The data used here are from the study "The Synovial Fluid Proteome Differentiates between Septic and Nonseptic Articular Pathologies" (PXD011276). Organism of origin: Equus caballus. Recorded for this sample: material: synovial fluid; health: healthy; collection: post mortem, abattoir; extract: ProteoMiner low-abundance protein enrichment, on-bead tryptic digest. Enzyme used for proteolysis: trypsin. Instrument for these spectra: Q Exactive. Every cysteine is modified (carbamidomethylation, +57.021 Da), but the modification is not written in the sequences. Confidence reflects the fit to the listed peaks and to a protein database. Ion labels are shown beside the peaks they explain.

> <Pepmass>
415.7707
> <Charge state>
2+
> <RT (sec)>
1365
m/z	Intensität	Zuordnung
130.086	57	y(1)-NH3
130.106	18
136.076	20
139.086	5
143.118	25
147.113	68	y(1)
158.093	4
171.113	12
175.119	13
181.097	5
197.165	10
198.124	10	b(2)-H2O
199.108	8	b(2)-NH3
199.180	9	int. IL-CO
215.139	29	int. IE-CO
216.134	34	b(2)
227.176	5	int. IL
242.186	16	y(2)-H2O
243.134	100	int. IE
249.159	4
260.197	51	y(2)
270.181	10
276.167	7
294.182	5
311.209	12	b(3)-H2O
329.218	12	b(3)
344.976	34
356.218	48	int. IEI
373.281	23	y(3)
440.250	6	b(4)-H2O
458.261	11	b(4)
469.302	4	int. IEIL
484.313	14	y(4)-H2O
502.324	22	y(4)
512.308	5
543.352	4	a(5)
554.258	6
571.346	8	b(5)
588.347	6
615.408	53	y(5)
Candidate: SKIEILK (high, 98%)
Mods: none
Elemental formula: C38H71N9O11
Precursor mass error: -0.5 ppm